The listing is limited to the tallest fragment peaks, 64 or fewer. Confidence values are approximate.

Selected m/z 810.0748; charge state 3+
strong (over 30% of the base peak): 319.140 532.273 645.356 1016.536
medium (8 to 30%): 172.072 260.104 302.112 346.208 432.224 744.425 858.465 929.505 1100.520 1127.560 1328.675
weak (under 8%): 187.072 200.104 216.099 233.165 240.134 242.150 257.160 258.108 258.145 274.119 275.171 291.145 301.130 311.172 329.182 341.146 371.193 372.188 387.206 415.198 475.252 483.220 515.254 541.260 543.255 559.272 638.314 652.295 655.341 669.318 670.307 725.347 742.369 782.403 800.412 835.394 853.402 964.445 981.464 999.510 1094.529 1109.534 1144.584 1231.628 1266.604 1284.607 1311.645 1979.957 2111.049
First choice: NGFIQSLKDD[Dehydrated]PSQSANVLGEAQK
Conf.: very low, 35%
Could also be: NGFIQSLKD[Dehydrated]DPSQSANVLGEAQK (very low, 35%); NGFIQS[Dehydrated]LKDDPSQSANVLGEAQK (very low, 15%)
Protein match: Immunoglobulin G-binding protein A (spa, P38507)
Location: 62-84
Protein's organism: Staphylococcus aureus
Fragment ions, taking the likeliest candidate: 275.17: y2, 346.21: y3, 475.25: y4, 532.27: y5, 645.36: y6, 744.43: y7, 858.47: y8, 929.51: y9, 1016.54: y10, 1231.63: y12, 1328.68: y13, 172.07: b2, 319.14: b3, 432.22: b4, 257.16: y2-H2O, 258.15: y2-NH3, 329.18: y3-NH3, 999.51: y10-NH3, 1127.56: y11-NH3, 1311.65: y13-NH3, 1979.96: y19-NH3, 301.13: b3-H2O, 302.11: b3-NH3, 415.20: b4-NH3, 543.26: b5-NH3, 1266.60: b12-H2O, 291.15: a3, 187.07: int(GE), 200.10: int(AQ), 216.10: int(QS), 242.15: int(IQ), 258.11: int(GEA), 341.15: int(KDD[Dehydrated]), 371.19: int(LGEA), 372.19: int(SANV)

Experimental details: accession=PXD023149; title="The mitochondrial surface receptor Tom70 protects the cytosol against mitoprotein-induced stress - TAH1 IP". The sample derives from Saccharomyces cerevisiae. Experimental condition: material: cell lysate; extract: GFP-Trap immunoprecipitate. The digestion used trypsin. The peptides were measured on Q Exactive HF. Fragments with a clear isotope pattern were recalculated as singly charged ions.